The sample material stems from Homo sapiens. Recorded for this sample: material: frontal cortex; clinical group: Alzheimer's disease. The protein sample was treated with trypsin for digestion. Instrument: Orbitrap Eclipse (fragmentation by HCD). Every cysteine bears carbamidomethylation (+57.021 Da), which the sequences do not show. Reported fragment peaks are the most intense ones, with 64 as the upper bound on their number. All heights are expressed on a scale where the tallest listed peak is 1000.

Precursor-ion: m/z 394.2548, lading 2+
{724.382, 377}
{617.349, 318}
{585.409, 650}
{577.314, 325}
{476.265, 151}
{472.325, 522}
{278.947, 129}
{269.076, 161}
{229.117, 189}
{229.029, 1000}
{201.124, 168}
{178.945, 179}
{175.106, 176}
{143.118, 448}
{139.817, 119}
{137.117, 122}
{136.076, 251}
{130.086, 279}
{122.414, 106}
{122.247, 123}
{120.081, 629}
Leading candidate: TTLALLR (90%)
Mods: none
Elemental formula: C35H66N10O10
Calculated monoisotopic mass: 786.4963 Da
Precursor error: -1.6 ppm
Explained intensity: 21%
Cleavages seen: 2 of 6
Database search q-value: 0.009
Measured neutral mass: 786.495 Da
Fragment matches: y4 = 472.325, y5 +L = 585.409, a2 = 175.106